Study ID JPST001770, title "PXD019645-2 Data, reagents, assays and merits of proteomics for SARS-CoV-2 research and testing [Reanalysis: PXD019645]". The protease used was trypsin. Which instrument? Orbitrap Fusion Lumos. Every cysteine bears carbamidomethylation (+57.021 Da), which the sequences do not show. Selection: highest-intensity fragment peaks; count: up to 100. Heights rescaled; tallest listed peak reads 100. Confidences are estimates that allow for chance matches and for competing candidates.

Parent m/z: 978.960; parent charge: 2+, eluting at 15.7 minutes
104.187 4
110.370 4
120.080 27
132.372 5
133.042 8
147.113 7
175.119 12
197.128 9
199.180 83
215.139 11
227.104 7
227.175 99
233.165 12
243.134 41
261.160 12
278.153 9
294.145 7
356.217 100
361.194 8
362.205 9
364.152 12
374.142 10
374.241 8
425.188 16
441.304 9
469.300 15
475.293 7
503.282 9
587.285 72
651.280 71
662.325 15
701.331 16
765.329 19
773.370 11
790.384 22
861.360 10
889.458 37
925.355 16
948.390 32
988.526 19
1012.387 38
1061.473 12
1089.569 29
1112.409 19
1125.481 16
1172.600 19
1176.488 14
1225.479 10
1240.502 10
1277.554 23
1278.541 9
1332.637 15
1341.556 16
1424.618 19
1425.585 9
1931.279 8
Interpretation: LLELFTDLSCNPEM(ox)MK, probability 0.65 / LLELFTDLSCNPEMM(ox)K, probability 0.35
The peaks do not settle the modification site.
Fragment annotation, assuming the first: 356.217 (b3), 227.175 (b2), 199.180 (a2), 587.285 (y5-CH4SO), 651.280 (y5), 243.134 (LE internal), 1012.387 (y8), 948.390 (y8-CH4SO), 120.080 (imm(F)), 1277.554 (y11-CH4SO), 1424.618 (y12-CH4SO), 765.329 (y6), 1125.481 (y9), 701.331 (y6-CH4SO), 425.188 (y3), 1341.556 (y11), 925.355 (y7), 469.300 (b4), 1061.473 (y9-CH4SO), 364.152 (FTD internal), 261.160 (LF internal), 233.165 (LF-CO internal), 215.139 (LE-CO internal), 861.360 (y7-CH4SO), 1240.502 (y10), 278.153 (y2), 503.282 (LELF internal), 362.205 (LFT internal), 441.304 (a4), 133.042 (imm(C(cam))), 227.104 (PE internal), 147.113 (y1)